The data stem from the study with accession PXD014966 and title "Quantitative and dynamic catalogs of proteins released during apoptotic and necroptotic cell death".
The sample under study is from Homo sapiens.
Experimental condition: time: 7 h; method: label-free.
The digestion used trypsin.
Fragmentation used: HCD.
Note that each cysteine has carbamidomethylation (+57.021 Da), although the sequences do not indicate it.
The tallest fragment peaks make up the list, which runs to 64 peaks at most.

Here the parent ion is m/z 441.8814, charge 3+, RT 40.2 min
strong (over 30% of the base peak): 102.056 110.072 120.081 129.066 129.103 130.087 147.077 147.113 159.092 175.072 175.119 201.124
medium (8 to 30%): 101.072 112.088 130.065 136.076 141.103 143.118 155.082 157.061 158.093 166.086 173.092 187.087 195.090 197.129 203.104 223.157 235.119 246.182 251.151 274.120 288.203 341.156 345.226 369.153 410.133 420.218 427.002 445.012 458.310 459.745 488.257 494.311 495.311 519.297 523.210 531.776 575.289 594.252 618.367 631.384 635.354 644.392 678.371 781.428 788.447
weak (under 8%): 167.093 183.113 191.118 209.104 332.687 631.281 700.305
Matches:
- SSSSGHYVSWVK, probability 0.99
Mods: none | Calculated mass: 1322.6255 Da | Measured neutral mass: 1322.622 Da | Stretches of unproven order: S9-W10
Peak labels:
y1: 147.113
imm. H: 110.072
y1-H2O: 129.103
imm. W: 159.092
a2: 147.077
y1-NH3: 130.087
b2: 175.072
imm. Y: 136.076
y2: 246.182
y6: 781.428
y10++: 575.289
y7++: 459.745
y4: 519.297
SW internal: 274.120
y9++: 531.776
b2-H2O: 157.061
y5: 618.367
y8++: 488.257
SSGH internal: 369.153
GH internal: 195.090
GH-CO internal: 167.093